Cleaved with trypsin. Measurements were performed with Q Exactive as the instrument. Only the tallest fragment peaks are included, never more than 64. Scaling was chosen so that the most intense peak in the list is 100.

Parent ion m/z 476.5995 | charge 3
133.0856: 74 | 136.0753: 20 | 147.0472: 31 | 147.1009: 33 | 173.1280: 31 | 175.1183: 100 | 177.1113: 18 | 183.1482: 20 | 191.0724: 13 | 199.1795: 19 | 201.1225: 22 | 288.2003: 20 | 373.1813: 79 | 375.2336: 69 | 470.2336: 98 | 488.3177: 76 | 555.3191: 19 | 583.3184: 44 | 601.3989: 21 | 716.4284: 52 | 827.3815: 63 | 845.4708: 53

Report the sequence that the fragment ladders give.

The precursor ion (m/z 476.5995, charge 3+) has a neutral mass of 1426.777 Da.

Here is the y series, read from the C-terminus and starting from water plus a proton (19.018):
y1 175.1183: +156.1005 = R
y2 288.2003: +113.0820 = L/I
y3 375.2336: +87.0333 = S
y4 488.3177: +113.0841 = L/I
y5 601.3989: +113.0812 = L/I
y6 716.4284: +115.0295 = D
y7 845.4708: +129.0424 = E
Step from the final y ion to the whole peptide (MH+): 582.31 = a stretch of undetermined residues

From the N-terminus, the b series, with one proton (1.007) as its origin:
b ion 373.1813: +372.1740 = tentatively W + W
b ion 470.2336: +97.0523 = P
b ion 583.3184: +113.0848 = L/I
b ion 827.3815: +244.0631 = a gap that may be D + E (this step gives no order)

Reading, N- to C-terminus: [372.1740]PLEDLLSLR (unresolved stretches are given as masses). L = Leu or Ile.

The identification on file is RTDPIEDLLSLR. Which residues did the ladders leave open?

372.1740: RTD, 372.176 by calculation
Peptide mass: 1426.778 Da (calculated).

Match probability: 99%
Identified fragments: 175.1183 -> y1 +R, 288.2003 -> y2 +L, 375.2336 -> y3 +S, 488.3177 -> y4 +L, 601.3989 -> y5 +L, 716.4284 -> y6 +D, 845.4708 -> y7 +E, 373.1813 -> b3 +RTD, 470.2336 -> b4 +P, 583.3184 -> b5 +I, 827.3815 -> b7 +ED, 555.3191 -> a5, 173.1280 -> internal-LS-CO, 201.1225 -> internal-LS